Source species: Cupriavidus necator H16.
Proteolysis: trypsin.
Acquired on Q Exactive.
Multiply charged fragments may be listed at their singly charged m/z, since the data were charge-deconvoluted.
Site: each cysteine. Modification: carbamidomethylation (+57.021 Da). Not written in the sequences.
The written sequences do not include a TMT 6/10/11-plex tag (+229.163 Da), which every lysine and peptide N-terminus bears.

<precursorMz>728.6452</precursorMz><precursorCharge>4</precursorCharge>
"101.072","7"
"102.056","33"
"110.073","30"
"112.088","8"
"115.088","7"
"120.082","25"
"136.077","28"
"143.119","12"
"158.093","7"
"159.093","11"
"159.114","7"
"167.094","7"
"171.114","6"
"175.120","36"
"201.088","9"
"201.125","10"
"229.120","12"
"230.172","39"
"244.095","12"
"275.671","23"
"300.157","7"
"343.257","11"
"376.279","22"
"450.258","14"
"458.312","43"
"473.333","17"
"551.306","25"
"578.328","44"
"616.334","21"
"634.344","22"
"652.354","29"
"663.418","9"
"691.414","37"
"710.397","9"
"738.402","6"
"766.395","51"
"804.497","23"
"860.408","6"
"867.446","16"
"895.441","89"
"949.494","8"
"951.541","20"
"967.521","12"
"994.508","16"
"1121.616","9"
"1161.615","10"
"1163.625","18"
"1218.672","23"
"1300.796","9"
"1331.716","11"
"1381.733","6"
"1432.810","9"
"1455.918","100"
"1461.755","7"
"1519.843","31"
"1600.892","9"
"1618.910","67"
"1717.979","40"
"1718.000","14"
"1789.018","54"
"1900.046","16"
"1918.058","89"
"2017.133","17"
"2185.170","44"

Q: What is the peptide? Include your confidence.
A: GYTTNEVEAVVSLRPDQLHDILGR, probability 99%

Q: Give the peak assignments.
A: y1 +R (175.120), y4 +ILG (458.312), y6 +HD (710.397), y8 +QL (951.541), y10 +PD (1163.625), y12 +LR (1432.810), y13 +S (1519.843), y14 +V (1618.910), y15 +V (1717.979), y16 +A (1789.018), y17 +E (1918.058), y18 +V (2017.133), y22^4 (616.334), b2 +GY (450.258), b3 +T (551.306), b4 +T (652.354), b5 +N (766.395), b6 +E (895.441), b7 +V (994.508), y1-17 (158.093), y14-18 (1600.892), y17-18 (1900.046), y20-18^2 (1121.616), b4-18 (634.344), b12-18 (1461.755), b19-17^2 (1161.615), b22-18^2 (1331.716), a5 (738.402), a6 (867.446), int. AV-28 (143.119), int. AV (171.114), int. EA (201.088), int. SL (201.125), int. EV (229.120), int. NE (244.095), int. VEA (300.157), Imm-Q (101.072), Imm-E (102.056), Imm-H (110.073), Imm-R-17 (112.088), Imm-Y (136.077), tag ion (230.172)